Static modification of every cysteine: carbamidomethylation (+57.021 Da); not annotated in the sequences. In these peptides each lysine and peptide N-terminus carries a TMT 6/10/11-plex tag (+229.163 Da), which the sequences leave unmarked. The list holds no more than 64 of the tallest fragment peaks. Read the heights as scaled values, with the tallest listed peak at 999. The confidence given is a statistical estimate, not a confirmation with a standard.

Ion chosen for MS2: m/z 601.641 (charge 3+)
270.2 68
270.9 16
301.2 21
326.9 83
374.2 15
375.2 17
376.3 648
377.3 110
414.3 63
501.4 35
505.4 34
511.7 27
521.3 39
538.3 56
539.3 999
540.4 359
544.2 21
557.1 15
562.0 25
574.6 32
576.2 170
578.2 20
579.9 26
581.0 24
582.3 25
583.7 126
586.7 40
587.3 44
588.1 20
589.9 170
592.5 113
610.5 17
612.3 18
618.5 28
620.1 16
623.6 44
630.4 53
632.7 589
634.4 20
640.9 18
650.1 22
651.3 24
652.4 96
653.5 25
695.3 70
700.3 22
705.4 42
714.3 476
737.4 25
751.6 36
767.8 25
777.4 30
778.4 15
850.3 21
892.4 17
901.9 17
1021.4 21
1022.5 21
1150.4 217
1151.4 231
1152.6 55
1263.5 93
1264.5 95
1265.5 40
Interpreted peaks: 376.3 [y(1)]; 539.3 [y(2)]; 270.2 [y(2)++]; 501.4 [y(6)++]; 1264.5 [b(9)]; 632.7 [b(9)++]; 714.3 [b(10)++]; 521.3 [y(2)-H2O]; 583.7 [b(9)-H3PO4++]; 705.4 [b(10)-H2O++]; 377.3 [y(1) 13C]; 540.4 [y(2) 13C]; 1265.5 [b(9) 13C]
Shortlist:
  QTNDNAIT(+79.97)PYK: 35%
  EPS(+79.97)LIDGENYK: 15%
  QT(+79.97)NDNAITPYK: 10%

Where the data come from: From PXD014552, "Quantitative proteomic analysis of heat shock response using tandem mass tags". The sample under study is from Saccharomyces cerevisiae. Recorded for this sample: run type: fraction series; method: TMT 2-plex, multinotch SPS-MS3, Orbitrap Fusion. MS2 resolution: low (0.5 m/z tolerance).